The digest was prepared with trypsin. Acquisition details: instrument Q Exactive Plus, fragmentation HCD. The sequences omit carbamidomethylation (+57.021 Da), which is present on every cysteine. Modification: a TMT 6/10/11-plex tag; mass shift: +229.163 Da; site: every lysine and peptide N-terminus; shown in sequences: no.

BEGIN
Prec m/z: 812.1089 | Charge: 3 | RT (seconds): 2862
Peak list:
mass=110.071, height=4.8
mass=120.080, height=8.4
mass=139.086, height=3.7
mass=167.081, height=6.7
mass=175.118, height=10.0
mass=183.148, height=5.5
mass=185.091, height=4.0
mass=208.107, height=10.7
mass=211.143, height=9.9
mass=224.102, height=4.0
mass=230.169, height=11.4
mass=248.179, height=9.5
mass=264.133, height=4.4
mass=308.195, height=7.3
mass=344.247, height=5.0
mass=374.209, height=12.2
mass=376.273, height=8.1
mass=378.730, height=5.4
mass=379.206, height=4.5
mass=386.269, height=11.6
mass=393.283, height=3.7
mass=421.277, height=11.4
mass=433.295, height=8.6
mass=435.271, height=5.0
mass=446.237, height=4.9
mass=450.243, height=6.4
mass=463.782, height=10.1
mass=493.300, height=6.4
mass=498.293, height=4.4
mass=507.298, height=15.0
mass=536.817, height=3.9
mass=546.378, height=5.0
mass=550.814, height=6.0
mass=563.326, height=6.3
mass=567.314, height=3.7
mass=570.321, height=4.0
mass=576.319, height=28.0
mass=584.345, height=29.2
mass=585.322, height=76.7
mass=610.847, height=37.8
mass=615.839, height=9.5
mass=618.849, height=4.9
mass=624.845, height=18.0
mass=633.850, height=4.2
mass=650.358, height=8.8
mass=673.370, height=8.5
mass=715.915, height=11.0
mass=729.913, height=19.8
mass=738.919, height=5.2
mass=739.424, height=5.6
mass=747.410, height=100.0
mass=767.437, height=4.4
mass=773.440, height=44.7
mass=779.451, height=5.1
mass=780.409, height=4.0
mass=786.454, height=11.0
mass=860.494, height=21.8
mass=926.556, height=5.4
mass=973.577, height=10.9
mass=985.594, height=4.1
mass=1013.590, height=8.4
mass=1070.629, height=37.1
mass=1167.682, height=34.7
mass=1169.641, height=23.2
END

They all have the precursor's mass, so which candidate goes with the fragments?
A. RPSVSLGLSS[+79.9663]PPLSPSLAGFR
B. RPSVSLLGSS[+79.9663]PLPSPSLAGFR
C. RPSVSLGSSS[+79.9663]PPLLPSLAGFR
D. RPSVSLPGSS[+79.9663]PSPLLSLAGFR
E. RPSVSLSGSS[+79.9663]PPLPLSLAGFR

C.

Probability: 0.98
Fragment matches:
120.08 immonium F
167.08 int PS-18
175.12 y1
183.15 int PL-28
185.09 int PS
211.14 int PL
230.17 tag ion
308.20 int PPL
374.21 y7^2
378.73 b5^2
379.21 y3
386.27 b1
421.28 int PPLL
435.27 b6^2
450.24 y4
463.78 b7^2
498.29 b8-18^2
507.30 b8^2
550.81 b9^2
563.33 y5
584.35 y11^2
585.32 b10-98^2
618.85 y12-98^2
633.85 b11-98^2
650.36 y6
738.92 b13-98^2
739.42 b5-17
747.41 y7
860.49 y8
926.56 b7
973.58 y9
985.59 a8
1013.59 b8
1070.63 y10
1167.68 y11
1169.64 b10-98